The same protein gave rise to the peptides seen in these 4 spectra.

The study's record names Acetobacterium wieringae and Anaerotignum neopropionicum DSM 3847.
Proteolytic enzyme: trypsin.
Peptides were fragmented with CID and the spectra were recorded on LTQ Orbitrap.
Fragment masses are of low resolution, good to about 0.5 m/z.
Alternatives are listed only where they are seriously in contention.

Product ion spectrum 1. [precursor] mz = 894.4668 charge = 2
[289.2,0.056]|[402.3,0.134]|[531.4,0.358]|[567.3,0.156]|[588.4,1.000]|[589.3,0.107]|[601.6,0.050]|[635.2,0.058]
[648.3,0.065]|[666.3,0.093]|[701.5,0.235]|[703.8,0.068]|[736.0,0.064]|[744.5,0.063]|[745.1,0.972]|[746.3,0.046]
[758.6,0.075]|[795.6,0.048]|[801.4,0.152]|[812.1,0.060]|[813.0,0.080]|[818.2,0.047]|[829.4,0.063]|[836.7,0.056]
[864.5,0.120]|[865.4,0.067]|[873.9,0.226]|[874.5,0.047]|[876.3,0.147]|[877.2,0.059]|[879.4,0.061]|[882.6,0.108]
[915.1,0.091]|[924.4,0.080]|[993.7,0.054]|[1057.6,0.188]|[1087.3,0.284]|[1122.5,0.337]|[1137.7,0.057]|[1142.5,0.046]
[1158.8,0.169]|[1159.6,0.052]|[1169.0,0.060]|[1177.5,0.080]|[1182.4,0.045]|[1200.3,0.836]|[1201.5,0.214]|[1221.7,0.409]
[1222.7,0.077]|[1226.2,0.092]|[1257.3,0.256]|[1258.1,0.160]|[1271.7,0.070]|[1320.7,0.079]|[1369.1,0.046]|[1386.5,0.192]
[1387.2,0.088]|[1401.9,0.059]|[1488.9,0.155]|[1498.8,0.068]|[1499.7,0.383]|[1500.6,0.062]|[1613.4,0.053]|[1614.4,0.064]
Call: DALPAVVEEYLGEINR
Match confidence: near certain, 99%
Matched peaks:
[289.2,0.056] y2|[402.3,0.134] y3|[531.4,0.358] y4|[567.3,0.156] b6|[588.4,1.000] y5|[589.3,0.107] y5 iso1|[601.6,0.050] ?|[635.2,0.058] ?
[648.3,0.065] b7-H2O|[666.3,0.093] b7|[701.5,0.235] y6|[703.8,0.068] ?|[736.0,0.064] ?|[744.5,0.063] ?|[745.1,0.972] y13 2+|[746.3,0.046] ?
[758.6,0.075] ?|[795.6,0.048] b8|[801.4,0.152] y14 2+|[812.1,0.060] ?|[813.0,0.080] ?|[818.2,0.047] ?|[829.4,0.063] ?|[836.7,0.056] ?
[864.5,0.120] y7|[865.4,0.067] y7 iso1|[873.9,0.226] ?|[874.5,0.047] ?|[876.3,0.147] ?|[877.2,0.059] ?|[879.4,0.061] ?|[882.6,0.108] ?
[915.1,0.091] ?|[924.4,0.080] b9|[993.7,0.054] ?|[1057.6,0.188] ?|[1087.3,0.284] b10|[1122.5,0.337] y9|[1137.7,0.057] ?|[1142.5,0.046] ?
[1158.8,0.169] ?|[1159.6,0.052] ?|[1169.0,0.060] ?|[1177.5,0.080] ?|[1182.4,0.045] ?|[1200.3,0.836] ?|[1201.5,0.214] ?|[1221.7,0.409] y10
[1222.7,0.077] y10 iso1|[1226.2,0.092] ?|[1257.3,0.256] ?|[1258.1,0.160] ?|[1271.7,0.070] ?|[1320.7,0.079] y11|[1369.1,0.046] ?|[1386.5,0.192] b13
[1387.2,0.088] ?|[1401.9,0.059] ?|[1488.9,0.155] y13|[1498.8,0.068] ?|[1499.7,0.383] b14|[1500.6,0.062] b14 iso1|[1613.4,0.053] ?|[1614.4,0.064] ?

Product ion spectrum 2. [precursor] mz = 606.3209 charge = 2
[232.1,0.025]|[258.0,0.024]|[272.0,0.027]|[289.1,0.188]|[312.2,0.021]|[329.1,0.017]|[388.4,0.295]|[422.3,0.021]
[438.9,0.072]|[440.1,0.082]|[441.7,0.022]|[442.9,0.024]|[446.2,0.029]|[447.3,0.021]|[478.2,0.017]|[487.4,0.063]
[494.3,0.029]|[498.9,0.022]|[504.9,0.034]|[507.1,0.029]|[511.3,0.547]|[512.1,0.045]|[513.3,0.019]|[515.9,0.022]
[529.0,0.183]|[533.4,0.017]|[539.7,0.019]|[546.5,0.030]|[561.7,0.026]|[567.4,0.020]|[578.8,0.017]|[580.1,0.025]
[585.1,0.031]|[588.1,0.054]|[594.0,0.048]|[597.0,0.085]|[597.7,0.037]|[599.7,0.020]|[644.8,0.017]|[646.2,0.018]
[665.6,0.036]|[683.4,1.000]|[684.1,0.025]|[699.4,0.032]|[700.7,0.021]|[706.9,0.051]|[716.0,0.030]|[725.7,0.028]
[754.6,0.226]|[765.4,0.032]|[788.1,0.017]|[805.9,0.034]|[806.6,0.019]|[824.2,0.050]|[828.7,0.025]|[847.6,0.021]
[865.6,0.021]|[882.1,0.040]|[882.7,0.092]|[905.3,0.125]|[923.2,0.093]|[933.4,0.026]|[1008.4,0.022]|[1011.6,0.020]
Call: EAEQAPVVVGGR
Match confidence: near certain, 99%
Matched peaks:
[232.1,0.025] y2|[258.0,0.024] ?|[272.0,0.027] ?|[289.1,0.188] y3|[312.2,0.021] b3-H2O|[329.1,0.017] ?|[388.4,0.295] y4|[422.3,0.021] ?
[438.9,0.072] ?|[440.1,0.082] b4-H2O|[441.7,0.022] ?|[442.9,0.024] ?|[446.2,0.029] ?|[447.3,0.021] ?|[478.2,0.017] ?|[487.4,0.063] y5
[494.3,0.029] ?|[498.9,0.022] ?|[504.9,0.034] ?|[507.1,0.029] ?|[511.3,0.547] b5-H2O|[512.1,0.045] ?|[513.3,0.019] ?|[515.9,0.022] ?
[529.0,0.183] b5|[533.4,0.017] ?|[539.7,0.019] ?|[546.5,0.030] ?|[561.7,0.026] ?|[567.4,0.020] ?|[578.8,0.017] ?|[580.1,0.025] ?
[585.1,0.031] ?|[588.1,0.054] ?|[594.0,0.048] ?|[597.0,0.085] parent-H2O 2+|[597.7,0.037] ?|[599.7,0.020] ?|[644.8,0.017] ?|[646.2,0.018] ?
[665.6,0.036] ?|[683.4,1.000] y7|[684.1,0.025] ?|[699.4,0.032] ?|[700.7,0.021] ?|[706.9,0.051] ?|[716.0,0.030] ?|[725.7,0.028] ?
[754.6,0.226] y8|[765.4,0.032] ?|[788.1,0.017] ?|[805.9,0.034] ?|[806.6,0.019] ?|[824.2,0.050] ?|[828.7,0.025] ?|[847.6,0.021] ?
[865.6,0.021] ?|[882.1,0.040] ?|[882.7,0.092] y9|[905.3,0.125] b9-H2O|[923.2,0.093] b9|[933.4,0.026] ?|[1008.4,0.022] ?|[1011.6,0.020] y10

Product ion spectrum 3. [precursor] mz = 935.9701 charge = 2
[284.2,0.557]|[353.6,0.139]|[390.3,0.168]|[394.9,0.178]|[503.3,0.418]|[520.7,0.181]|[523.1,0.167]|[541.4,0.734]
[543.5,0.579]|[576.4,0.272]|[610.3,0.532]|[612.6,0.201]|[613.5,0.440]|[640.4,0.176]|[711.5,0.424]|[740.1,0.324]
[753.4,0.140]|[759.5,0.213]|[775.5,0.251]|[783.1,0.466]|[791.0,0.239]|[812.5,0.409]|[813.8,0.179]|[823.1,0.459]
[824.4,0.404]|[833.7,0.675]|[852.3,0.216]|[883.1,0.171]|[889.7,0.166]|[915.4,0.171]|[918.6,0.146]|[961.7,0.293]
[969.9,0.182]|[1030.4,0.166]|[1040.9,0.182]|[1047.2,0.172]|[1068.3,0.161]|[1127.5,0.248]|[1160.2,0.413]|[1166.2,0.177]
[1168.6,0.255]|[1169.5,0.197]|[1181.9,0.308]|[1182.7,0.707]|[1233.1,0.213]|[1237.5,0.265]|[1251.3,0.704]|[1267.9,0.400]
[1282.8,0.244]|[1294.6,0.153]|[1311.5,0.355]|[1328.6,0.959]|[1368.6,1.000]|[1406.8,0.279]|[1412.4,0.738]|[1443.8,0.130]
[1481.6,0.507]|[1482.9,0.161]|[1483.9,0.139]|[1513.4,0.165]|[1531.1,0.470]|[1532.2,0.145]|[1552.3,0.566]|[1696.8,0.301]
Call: ALVMQPLASQEAEIANW
Match confidence: near certain, 99%
Matched peaks:
[284.2,0.557] b3|[353.6,0.139] ?|[390.3,0.168] y3|[394.9,0.178] ?|[503.3,0.418] y4|[520.7,0.181] ?|[523.1,0.167] ?|[541.4,0.734] ?
[543.5,0.579] b5|[576.4,0.272] ?|[610.3,0.532] ?|[612.6,0.201] ?|[613.5,0.440] ?|[640.4,0.176] b6|[711.5,0.424] ?|[740.1,0.324] ?
[753.4,0.140] b7|[759.5,0.213] ?|[775.5,0.251] ?|[783.1,0.466] ?|[791.0,0.239] ?|[812.5,0.409] ?|[813.8,0.179] ?|[823.1,0.459] ?
[824.4,0.404] b8|[833.7,0.675] ?|[852.3,0.216] ?|[883.1,0.171] ?|[889.7,0.166] ?|[915.4,0.171] ?|[918.6,0.146] ?|[961.7,0.293] ?
[969.9,0.182] ?|[1030.4,0.166] y9-NH3|[1040.9,0.182] ?|[1047.2,0.172] y9|[1068.3,0.161] ?|[1127.5,0.248] ?|[1160.2,0.413] ?|[1166.2,0.177] ?
[1168.6,0.255] b11|[1169.5,0.197] b11 iso1|[1181.9,0.308] ?|[1182.7,0.707] ?|[1233.1,0.213] ?|[1237.5,0.265] ?|[1251.3,0.704] ?|[1267.9,0.400] ?
[1282.8,0.244] ?|[1294.6,0.153] ?|[1311.5,0.355] ?|[1328.6,0.959] y12|[1368.6,1.000] b13|[1406.8,0.279] ?|[1412.4,0.738] ?|[1443.8,0.130] ?
[1481.6,0.507] b14|[1482.9,0.161] ?|[1483.9,0.139] ?|[1513.4,0.165] ?|[1531.1,0.470] ?|[1532.2,0.145] ?|[1552.3,0.566] ?|[1696.8,0.301] ?

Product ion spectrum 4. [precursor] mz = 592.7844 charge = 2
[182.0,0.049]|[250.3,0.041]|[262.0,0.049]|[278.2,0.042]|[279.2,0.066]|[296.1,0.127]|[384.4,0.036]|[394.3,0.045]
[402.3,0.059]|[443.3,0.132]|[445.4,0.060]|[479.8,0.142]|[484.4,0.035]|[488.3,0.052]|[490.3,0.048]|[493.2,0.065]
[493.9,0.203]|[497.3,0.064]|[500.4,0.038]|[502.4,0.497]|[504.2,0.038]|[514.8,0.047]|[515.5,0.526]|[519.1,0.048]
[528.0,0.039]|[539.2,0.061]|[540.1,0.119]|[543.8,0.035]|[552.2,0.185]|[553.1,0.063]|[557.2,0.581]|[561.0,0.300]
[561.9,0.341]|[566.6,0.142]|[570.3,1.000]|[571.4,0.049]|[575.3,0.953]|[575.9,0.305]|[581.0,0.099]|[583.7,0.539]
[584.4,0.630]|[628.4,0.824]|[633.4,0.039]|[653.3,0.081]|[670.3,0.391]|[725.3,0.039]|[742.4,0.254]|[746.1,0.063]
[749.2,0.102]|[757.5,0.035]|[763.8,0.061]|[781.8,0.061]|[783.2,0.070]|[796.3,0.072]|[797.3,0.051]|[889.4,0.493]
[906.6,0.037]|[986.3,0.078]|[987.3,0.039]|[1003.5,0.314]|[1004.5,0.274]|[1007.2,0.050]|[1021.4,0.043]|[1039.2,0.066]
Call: KGDTILNM[+15.9949]NY
Match confidence: near certain, 99%
Matched peaks:
[182.0,0.049] y1|[250.3,0.041] ?|[262.0,0.049] ?|[278.2,0.042] y2-H2O|[279.2,0.066] y2-NH3|[296.1,0.127] y2|[384.4,0.036] ?|[394.3,0.045] ?
[402.3,0.059] b4|[443.3,0.132] y3|[445.4,0.060] ?|[479.8,0.142] ?|[484.4,0.035] ?|[488.3,0.052] ?|[490.3,0.048] ?|[493.2,0.065] ?
[493.9,0.203] ?|[497.3,0.064] b5-H2O|[500.4,0.038] ?|[502.4,0.497] b9 2+|[504.2,0.038] ?|[514.8,0.047] ?|[515.5,0.526] ?|[519.1,0.048] ?
[528.0,0.039] ?|[539.2,0.061] y4-H2O|[540.1,0.119] y4-NH3|[543.8,0.035] ?|[552.2,0.185] ?|[553.1,0.063] ?|[557.2,0.581] y4|[561.0,0.300] ?
[561.9,0.341] ?|[566.6,0.142] ?|[570.3,1.000] ?|[571.4,0.049] ?|[575.3,0.953] ?|[575.9,0.305] ?|[581.0,0.099] ?|[583.7,0.539] parent-H2O 2+
[584.4,0.630] ?|[628.4,0.824] b6|[633.4,0.039] ?|[653.3,0.081] y5-NH3|[670.3,0.391] y5|[725.3,0.039] b7-NH3|[742.4,0.254] b7|[746.1,0.063] ?
[749.2,0.102] ?|[757.5,0.035] ?|[763.8,0.061] ?|[781.8,0.061] ?|[783.2,0.070] ?|[796.3,0.072] ?|[797.3,0.051] ?|[889.4,0.493] b8
[906.6,0.037] ?|[986.3,0.078] ?|[987.3,0.039] ?|[1003.5,0.314] b9|[1004.5,0.274] ?|[1007.2,0.050] ?|[1021.4,0.043] ?|[1039.2,0.066] ?

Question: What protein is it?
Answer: Pyruvate:ferredoxin oxidoreductase (nifJ_3, A0A136WEC6, Anaerotignum neopropionicum).

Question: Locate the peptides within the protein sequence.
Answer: DALPAVVEEYLGEINR (237-252), EAEQAPVVVGGR (350-361), KGDTILNMNY (593-602), ALVMQPLASQEAEIANW (763-779).

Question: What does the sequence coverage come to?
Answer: Of 1175 residues, they cover 55 (5%).